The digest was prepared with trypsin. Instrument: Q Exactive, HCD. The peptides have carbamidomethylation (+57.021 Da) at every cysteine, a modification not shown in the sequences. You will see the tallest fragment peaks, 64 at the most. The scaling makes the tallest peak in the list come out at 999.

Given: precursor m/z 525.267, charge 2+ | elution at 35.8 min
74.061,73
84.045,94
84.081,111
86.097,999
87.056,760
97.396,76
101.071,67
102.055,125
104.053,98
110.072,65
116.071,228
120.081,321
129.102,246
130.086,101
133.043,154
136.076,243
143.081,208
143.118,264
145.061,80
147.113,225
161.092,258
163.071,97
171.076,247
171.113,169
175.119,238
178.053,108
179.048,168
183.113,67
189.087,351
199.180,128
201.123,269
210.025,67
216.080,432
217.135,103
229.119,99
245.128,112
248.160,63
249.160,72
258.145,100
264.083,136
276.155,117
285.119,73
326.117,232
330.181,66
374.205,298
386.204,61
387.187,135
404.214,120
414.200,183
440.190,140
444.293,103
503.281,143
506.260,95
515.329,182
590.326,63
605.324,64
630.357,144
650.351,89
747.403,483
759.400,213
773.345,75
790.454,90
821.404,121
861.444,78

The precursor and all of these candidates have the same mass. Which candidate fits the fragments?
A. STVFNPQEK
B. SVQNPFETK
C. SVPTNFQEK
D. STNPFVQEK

STNPFVQEK, candidate D. Match counts for b and y ions: 5 for A, 2 for B, 3 for C and 9 for D.

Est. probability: 99%
Labelled peaks: {"74.061": "Imm-T", "84.045": "Imm-E-H2O", "84.081": "Imm-K-NH3", "87.056": "Imm-N", "101.071": "Imm-Q", "102.055": "Imm-E", "120.081": "Imm-F", "129.102": "y1-H2O", "130.086": "y1-NH3", "147.113": "y1", "161.092": "a2", "171.076": "b2-H2O", "189.087": "b2", "258.145": "y2-H2O", "276.155": "y2", "285.119": "b3-H2O", "374.205": "y6++", "386.204": "y3-H2O", "387.187": "y3-NH3", "404.214": "y3", "503.281": "y4", "650.351": "y5", "747.403": "y6", "861.444": "y7"}